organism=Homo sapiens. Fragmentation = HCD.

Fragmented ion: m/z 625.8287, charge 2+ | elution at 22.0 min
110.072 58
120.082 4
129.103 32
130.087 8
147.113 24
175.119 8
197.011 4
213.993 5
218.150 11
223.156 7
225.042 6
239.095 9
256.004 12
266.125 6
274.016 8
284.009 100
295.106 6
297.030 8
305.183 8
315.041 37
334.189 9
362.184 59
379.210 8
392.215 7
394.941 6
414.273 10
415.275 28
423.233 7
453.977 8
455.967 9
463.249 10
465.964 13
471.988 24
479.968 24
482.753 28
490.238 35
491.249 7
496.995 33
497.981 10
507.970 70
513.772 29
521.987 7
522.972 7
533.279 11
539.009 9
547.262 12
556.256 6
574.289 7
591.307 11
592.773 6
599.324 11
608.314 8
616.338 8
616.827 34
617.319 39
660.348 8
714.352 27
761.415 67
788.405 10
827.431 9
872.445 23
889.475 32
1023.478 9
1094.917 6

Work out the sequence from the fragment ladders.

The precursor at m/z 625.8287 with charge 2+ has a neutral mass of 1249.643 Da.

Starting from water plus a proton (19.018), the y series reads from the C-terminus:
y1 147.113: +128.095 = K
y2 218.150: +71.037 = A
y3 305.183: +87.033 = S
y4 392.215: +87.032 = S
y5 463.249: +71.034 = A
y6 591.307: +128.058 = Q
y8 761.415: +170.108 = a gap (could be A + V, or G + L/I, in either order)
y9 889.475: +128.060 = Q
From the final y ion to the full peptide (MH+): 361.18 = a gap that this step does not resolve

b ladder as read from the N-terminus, with a proton (1.007) as the base:
b ion 362.184: +361.177 = a gap that this step does not resolve
b ion 490.238: +128.054 = Q
b ion 547.262: +57.024 = G
b ion 660.348: +113.086 = L/I
b ion 788.405: +128.057 = Q

Partial sequence: [361.177]QGLQASSAK. Each L may be isoleucine.

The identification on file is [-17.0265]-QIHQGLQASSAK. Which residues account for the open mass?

361.177 = [-17.0265]-QIH (calculated 361.175)
Total: 1249.641 Da calculated, 1249.643 Da from the precursor.

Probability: 99%
Peak assignments:
y1	147.113
y2	218.150
y3	305.183
y4	392.215
y5	463.249
y6	591.307
y8	761.415
y9	889.475
y10^2	513.772
b3	362.184
b4	490.238
b5	547.262
b6	660.348
b7	788.405
y1-18	129.103
y1-17	130.087
y6-17	574.289
y9-17	872.445
a3	334.189
parent-18^2	616.827
parent-17^2	617.319
int HQ	266.125
int IHQ	379.210
H immonium	110.072